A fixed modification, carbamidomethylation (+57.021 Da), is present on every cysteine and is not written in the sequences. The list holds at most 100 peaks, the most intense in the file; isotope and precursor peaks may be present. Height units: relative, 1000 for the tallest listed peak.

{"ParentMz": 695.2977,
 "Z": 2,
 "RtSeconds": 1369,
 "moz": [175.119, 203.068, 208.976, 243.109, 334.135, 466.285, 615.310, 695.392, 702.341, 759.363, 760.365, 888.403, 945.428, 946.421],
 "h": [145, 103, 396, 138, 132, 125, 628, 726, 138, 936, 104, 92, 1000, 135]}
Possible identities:
1) SDNQGEGSPEVDR [99%]
Modified residues: none
Elemental formula: C53H84N18O26
Calculated monoisotopic mass: 1388.5804 Da
Mass error: +0.3 ppm
Share of listed intensity explained: 68%
Cleavages seen: 7 of 12
From protein: Cytochrome bc1 complex Rieske iron-sulfur subunit (RAM_11215, A0A9R0NU92)
Position in protein: 133-145
Taxon: Amycolatopsis mediterranei
Labelled peaks:
y1 175.12
b2 203.07
internal NQ 243.11
y5 615.31
y6 702.34
y7 759.36
y7 M+1 760.37
y8 888.40
y9 945.43

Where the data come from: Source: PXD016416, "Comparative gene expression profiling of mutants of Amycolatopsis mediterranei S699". Origin (species): Amycolatopsis mediterranei S699. Proteome profiling compares wild type Amycolatopsis mediterranei S699 with the mutant DCO#34, which produces 24-desmethylrifamycin B, at 42 h and 96 h of growth to study how rifamycin and its analog are made. A strain that does not produce the analog serves as negative control. Recorded for this sample: material: cells. Digest: trypsin. Analysis was carried out on Q Exactive.